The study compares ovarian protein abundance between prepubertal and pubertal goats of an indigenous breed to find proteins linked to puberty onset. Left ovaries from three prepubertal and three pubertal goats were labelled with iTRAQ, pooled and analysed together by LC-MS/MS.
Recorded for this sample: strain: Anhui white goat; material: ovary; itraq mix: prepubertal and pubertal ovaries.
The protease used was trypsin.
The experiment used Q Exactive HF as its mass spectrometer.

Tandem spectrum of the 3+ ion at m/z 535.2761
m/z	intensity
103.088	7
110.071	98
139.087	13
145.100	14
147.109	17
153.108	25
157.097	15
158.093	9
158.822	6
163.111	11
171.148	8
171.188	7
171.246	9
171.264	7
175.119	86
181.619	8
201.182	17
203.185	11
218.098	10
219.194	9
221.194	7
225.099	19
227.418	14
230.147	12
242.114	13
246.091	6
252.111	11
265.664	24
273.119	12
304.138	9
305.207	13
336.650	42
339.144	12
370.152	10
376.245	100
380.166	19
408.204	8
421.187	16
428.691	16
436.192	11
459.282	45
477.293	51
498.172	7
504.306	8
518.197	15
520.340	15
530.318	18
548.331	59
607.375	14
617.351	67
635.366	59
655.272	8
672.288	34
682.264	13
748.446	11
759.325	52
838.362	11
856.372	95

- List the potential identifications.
  [+304.2054]-ATASLPSHNMDR
How sure: 0.99

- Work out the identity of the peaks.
  110.071 [immonium H]; 158.093 [y1-NH3]; 175.119 [y1]; 218.098 [internal NM-CO]; 225.099 [internal SH]; 246.091 [internal NM]; 252.111 [internal HN]; 273.119 [y2-NH3]; 336.650 [y5++]; 376.245 [b1]; 380.166 [y6++]; 421.187 [y3]; 428.691 [y7++]; 436.192 [internal PSHN]; 459.282 [b2-H2O]; 477.293 [b2]; 498.172 [internal HNMD]; 518.197 [y4-NH3]; 520.340 [a3]; 530.318 [b3-H2O]; 548.331 [b3]; 607.375 [a4]; 617.351 [b4-H2O]; 635.366 [b4]; 655.272 [y5-NH3]; 672.288 [y5]; 682.264 [internal PSHNMD]; 748.446 [b5]; 759.325 [y6]; 838.362 [y7-H2O]; 856.372 [y7]